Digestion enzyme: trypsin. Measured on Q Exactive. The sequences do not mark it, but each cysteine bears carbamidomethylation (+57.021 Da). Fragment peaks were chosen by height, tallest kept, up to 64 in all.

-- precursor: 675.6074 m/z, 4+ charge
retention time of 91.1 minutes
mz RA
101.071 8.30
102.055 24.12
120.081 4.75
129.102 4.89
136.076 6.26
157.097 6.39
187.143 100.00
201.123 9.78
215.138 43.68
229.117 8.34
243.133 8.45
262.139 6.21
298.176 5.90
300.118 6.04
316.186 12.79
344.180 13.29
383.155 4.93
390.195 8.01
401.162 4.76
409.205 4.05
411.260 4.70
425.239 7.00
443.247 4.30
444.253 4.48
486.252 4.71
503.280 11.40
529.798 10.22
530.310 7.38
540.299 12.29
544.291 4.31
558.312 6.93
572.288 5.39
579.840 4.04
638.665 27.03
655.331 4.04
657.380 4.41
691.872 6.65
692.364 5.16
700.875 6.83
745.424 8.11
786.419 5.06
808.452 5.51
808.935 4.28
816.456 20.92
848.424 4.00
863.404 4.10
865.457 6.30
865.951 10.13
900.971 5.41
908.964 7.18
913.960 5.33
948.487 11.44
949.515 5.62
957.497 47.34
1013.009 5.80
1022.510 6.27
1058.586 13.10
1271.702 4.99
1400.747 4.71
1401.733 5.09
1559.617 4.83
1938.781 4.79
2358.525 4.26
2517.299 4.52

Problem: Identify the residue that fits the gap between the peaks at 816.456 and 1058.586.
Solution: The observed gap, 242.130, agrees with the residue mass of lysine (K) with a diglycine remnant of ubiquitin, 242.138.

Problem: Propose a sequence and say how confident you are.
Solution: TITLEVEPSDTIENVK[GG]AK[GG]IQDK
Estimated confidence: 90%

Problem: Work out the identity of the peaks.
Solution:
- a2, 187.14
- y15++, 957.50
- b2, 215.14
- y15+++, 638.67
- imm. E, 102.06
- y6, 816.46
- int(TLE), 344.18
- y7, 1058.59
- b3, 316.19
- b5-H2O, 540.30
- y15-H2O++, 948.49
- y4, 503.28
- y7++, 529.80
- y13++ isotope, 865.95
- int(EV-CO), 201.12
- int(LE), 243.13
- int(EV), 229.12
- imm. Q, 101.07
- y5, 745.42
- y3, 390.20
- y14++, 908.96
- b5, 558.31
- y10++, 700.88
- y10-H2O++, 691.87
- y13++, 865.46
- y2, 262.14
- int(PSD), 300.12
- b3-H2O, 298.18
- y16-H2O++, 1013.01
- y10-NH3++, 692.36
- b7, 786.42
- y9, 1271.70
- y1-H2O, 129.10
- y4-NH3, 486.25
- y10, 1400.75
- b4-H2O, 411.26
- b6, 657.38
- int(TLEV), 443.25

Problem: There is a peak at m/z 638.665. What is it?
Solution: That peak, m/z 638.665, is y15+++: the last 15 residues (PSDTIENVKAKIQDK), charge 3+.

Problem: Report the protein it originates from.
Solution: Ubiquitin-ribosomal protein eL40 fusion protein (UBA52, P62987), residues 12 to 33; it is shared, with other genes numbering 3.